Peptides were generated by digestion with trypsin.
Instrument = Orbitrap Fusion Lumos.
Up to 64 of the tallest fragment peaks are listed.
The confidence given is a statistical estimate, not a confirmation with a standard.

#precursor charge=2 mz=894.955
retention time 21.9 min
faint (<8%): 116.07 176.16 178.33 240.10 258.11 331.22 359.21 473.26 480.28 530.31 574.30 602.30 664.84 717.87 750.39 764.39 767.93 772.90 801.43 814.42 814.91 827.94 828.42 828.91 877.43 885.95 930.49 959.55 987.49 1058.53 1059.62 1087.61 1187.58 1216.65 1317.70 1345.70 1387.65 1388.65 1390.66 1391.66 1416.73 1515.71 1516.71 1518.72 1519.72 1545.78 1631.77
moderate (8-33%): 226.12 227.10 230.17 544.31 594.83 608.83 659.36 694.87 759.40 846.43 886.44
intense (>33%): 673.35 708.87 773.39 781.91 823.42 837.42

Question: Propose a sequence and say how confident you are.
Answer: [TMT6plex]-Q[Deamidated]NEK[TMT6plex]QEEAEQP [0.98]

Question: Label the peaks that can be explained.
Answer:
mz,ion
116.07,y(1)
226.12,y(2)-H2O
227.10,y(2)-NH3
230.17,cleaved tag
240.10,int. QE-H2O
258.11,int. QE
331.22,a(1)
359.21,b(1)
473.26,b(2)
544.31,b(5)++
574.30,a(3)
602.30,b(3)
608.83,b(6)++
664.84,b(7)-NH3++
673.35,b(7)++
708.87,b(8)++
764.39,b(9)-H2O++
773.39,b(9)++
828.42,b(10)-H2O++
828.91,b(10)-NH3++
837.42,b(10)++
885.95,precursor-H2O++
886.44,precursor-NH3++
959.55,b(4)
1059.62,a(5)
1087.61,b(5)
1216.65,b(6)
1317.70,a(7)
1345.70,b(7)
1416.73,b(8)
1545.78,b(9)

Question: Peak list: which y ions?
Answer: y1.

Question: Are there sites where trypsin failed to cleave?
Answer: 1 found, after K4.

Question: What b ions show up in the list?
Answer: b1, b2, b3, b4, b5, b6, b7, b8, b9 and b10.

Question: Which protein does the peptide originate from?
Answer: Protein preY, mitochondrial (Pyurf, Q9D1C3), residues 102 to 112.